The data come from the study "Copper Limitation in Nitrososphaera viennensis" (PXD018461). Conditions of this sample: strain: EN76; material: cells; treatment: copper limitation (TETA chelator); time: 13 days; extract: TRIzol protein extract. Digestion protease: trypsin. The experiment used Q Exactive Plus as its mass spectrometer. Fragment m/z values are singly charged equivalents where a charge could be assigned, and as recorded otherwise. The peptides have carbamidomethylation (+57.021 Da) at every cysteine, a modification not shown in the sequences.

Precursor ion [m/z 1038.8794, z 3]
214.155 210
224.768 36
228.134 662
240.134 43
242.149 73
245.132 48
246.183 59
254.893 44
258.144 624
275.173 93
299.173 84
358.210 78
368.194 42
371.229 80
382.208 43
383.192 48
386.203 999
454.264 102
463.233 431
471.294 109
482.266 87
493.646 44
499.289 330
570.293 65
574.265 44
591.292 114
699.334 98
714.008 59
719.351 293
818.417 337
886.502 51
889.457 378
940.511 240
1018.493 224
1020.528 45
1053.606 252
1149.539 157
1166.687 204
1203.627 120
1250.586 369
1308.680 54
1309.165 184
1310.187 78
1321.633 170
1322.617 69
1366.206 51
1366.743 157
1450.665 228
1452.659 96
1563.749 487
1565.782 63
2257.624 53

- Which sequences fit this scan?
  - SAVQIPDPFLEKLLLEATMEAVQQGCVK (prob. 0.99)

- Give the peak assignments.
  - 246.183: y2+
- 463.233: y4+
- 591.292: y5+
- 719.351: y6+
- 818.417: y7+
- 889.457: y8+
- 1018.493: y9+
- 1149.539: y10+
- 1250.586: y11+
- 1321.633: y12+
- 1450.665: y13+
- 1563.749: y14+
- 1308.680: y23++
- 258.144: b3+
- 386.203: b4+
- 499.289: b5+
- 574.265: y5-NH3+
- 240.134: b3-H2O+
- 368.194: b4-H2O+
- 482.266: b5-NH3+
- 358.210: a4+
- 471.294: a5+
- 214.155: internal QI-CO
- 228.134: internal VQ
- 242.149: internal QI
- 299.173: internal AVQ
- 371.229: internal LEK
- 570.293: internal PDPFL
- 699.334: internal PDPFLE

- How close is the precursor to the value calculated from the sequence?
  The expected m/z is 1038.8786, making the error +0.7 ppm.

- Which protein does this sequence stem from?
  Phosphoribosylformylglycinamidine synthase subunit PurL (purL, A0A060HNR8), residues 235 to 262.